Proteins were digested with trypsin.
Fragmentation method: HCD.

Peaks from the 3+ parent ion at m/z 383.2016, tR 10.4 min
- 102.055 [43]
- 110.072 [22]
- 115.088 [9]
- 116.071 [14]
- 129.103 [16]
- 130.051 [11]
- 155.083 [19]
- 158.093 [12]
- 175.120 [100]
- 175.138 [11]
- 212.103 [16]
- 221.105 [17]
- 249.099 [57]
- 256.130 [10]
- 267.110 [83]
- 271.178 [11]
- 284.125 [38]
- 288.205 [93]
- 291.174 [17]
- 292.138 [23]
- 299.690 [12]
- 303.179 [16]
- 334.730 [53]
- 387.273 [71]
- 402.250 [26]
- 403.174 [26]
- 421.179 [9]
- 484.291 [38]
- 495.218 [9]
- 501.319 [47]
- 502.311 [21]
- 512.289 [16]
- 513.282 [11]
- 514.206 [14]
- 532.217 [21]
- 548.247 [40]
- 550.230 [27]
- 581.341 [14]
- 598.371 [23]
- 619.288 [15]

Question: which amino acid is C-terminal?
R = arginine.

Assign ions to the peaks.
{"y1 +R": 175.120, "y2 +I": 288.205, "y3 +V": 387.273, "y4 +N": 501.319, "y5 +P": 598.371, "y5++": 299.690, "b2 +EH": 267.110, "b5 +PGE": 550.230, "y1-NH3": 158.093, "y2-NH3": 271.178, "y4-NH3": 484.291, "y5-NH3": 581.341, "y5-NH3++": 291.174, "b2-H2O": 249.099, "b4-H2O": 403.174, "b5-H2O": 532.217, "a1": 102.055, "int(PG)": 155.083, "int(PN)": 212.103, "int(PGE)": 284.125, "immonium H": 110.072}

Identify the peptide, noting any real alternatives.
1. EHPGEPNVIR (prob. 99%)

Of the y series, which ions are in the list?
y1, y2, y3, y4 and y5.

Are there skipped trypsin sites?
The peptide contains none.